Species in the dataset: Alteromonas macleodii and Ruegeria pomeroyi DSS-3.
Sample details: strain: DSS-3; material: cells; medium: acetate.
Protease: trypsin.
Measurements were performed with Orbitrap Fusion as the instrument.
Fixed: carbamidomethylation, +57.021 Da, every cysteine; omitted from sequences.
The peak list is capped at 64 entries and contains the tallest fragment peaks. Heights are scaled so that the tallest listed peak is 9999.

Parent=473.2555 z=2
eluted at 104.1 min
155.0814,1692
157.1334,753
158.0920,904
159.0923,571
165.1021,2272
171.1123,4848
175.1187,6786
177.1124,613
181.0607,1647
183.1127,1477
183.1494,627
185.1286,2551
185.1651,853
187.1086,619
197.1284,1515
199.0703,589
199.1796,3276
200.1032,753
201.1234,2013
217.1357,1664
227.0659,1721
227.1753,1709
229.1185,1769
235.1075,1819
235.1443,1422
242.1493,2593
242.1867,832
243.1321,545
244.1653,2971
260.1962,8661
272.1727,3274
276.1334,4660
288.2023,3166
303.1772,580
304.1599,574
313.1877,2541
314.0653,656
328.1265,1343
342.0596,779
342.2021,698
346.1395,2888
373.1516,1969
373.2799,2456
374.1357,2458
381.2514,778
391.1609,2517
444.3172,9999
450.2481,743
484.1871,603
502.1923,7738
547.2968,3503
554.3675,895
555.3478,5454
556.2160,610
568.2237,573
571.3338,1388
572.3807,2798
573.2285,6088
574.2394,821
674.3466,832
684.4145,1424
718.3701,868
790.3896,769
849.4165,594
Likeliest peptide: (-17.03)-QDFQALIK
Probability: 0.99
Other candidates: none
Modifications: cyclisation to pyroglutamate on the N-terminus | Calculated mass: 944.4967 Da | Precursor error: -0.3 ppm | Backbone bonds with an ion: 5 of 7 | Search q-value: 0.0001 | Taxon: Ruegeria pomeroyi | Measured neutral mass: 944.496 Da | Order not shown by the fragments: Q1-D2, I7-K8
Labelled peaks: y2 260.20; y3 373.28; y4 444.32; y5 572.38; b2 227.07; b3 374.14; b4 502.19; b5 573.23; y2-H2O 242.19; y5-NH3 555.35; b4-H2O 484.19; a2 199.07; a3 346.14; int(QAL) 313.19; int(DFQ) 391.16